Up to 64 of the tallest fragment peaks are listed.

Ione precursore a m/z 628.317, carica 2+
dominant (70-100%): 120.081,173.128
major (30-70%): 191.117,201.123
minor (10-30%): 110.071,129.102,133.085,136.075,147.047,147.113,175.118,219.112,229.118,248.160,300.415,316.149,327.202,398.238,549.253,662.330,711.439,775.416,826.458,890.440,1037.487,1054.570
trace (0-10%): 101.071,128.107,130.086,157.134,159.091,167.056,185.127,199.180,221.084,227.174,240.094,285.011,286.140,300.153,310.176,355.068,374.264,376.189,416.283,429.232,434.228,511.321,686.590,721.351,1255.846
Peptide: AFFDLIDADTK [confident]
Molecular formula: C58H86N12O19 | Cleavages seen: 8 of 10 | Protein: GPI inositol-deacylase (Pgap1, Q3UUQ7)
Peak annotations: immonium F 120.081, a2 191.117, y2 248.160, y1-18 129.102, y8 890.440, y1 147.113, b2 219.112, y5 549.253, y6 662.330, y7 775.416, y4 434.228, y1-17 130.086, int. IDA 300.153

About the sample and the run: This sample is of Mus musculus origin. The sample: material: primary hepatocytes; genotype: overexpression of human CHCHD2 (adenovirus); extract: co-immunoprecipitation eluate. Digestion was done with trypsin. Spectra from Q Exactive HF.